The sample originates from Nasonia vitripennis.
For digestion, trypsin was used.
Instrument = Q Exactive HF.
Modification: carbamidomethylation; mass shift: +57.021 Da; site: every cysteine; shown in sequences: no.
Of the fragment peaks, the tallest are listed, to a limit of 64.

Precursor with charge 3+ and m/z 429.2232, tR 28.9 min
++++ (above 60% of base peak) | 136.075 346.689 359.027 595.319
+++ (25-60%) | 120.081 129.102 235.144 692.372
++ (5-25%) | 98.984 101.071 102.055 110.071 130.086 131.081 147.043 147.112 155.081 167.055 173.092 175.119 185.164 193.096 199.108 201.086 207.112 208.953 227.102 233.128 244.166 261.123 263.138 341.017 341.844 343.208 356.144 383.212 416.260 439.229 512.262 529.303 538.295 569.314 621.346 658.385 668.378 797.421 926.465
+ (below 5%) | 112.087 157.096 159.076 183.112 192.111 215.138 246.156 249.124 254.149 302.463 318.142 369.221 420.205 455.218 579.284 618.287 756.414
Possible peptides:
1. YVPEEVSVHAR (99%)
Theoretical neutral mass: 1284.6463 Da
Precursor error: +1.2 ppm
Share of listed intensity explained: 32%
Backbone bonds with an ion: 8 of 10
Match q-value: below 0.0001
Residues the ladder does not order: Y1-V2, S7-V8
Ions assigned: 102.06 [Imm-E], 110.07 [Imm-H], 112.09 [Imm-R-NH3], 136.08 [Imm-Y], 175.12 [y1], 192.11 [y3^2], 233.13 [y4-NH3^2], 235.14 [a2], 246.16 [y2], 263.14 [b2], 341.84 [y9^3], 356.14 [internal PEE], 383.21 [y3], 455.22 [y8-NH3^2], 512.26 [y9^2], 569.31 [y5], 668.38 [y6], 797.42 [y7], 926.47 [y8]